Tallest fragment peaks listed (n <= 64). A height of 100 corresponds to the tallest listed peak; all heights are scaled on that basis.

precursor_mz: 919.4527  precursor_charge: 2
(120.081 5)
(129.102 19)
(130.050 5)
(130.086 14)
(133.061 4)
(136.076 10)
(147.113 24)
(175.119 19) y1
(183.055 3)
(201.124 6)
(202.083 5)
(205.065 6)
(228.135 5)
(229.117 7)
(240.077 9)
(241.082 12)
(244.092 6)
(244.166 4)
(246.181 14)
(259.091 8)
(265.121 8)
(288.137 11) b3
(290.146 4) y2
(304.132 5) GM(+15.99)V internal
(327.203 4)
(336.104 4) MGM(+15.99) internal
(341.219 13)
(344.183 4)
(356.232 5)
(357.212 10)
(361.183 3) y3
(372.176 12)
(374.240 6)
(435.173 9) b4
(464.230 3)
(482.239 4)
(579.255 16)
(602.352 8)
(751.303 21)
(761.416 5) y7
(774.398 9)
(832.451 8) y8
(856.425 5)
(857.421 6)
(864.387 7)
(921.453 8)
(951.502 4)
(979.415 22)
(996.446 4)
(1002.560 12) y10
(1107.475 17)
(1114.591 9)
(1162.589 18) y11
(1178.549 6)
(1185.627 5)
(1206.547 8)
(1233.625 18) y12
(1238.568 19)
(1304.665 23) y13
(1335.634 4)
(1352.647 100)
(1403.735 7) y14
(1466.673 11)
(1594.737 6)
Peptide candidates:
  VMGM(+15.99)VAAC(+57.02)GLASTVLADR	65%
  VM(+15.99)GMVAAC(+57.02)GLASTVLADR	35%

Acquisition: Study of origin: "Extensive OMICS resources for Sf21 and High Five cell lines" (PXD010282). Species in the dataset: Spodoptera frugiperda and Trichoplusia ni. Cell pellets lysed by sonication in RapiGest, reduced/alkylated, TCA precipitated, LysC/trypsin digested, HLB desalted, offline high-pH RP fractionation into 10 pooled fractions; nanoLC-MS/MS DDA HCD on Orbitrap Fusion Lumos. Peptides were produced with trypsin as the protease. Fragment peaks have been charge-reduced to 1+ wherever their charge could be determined.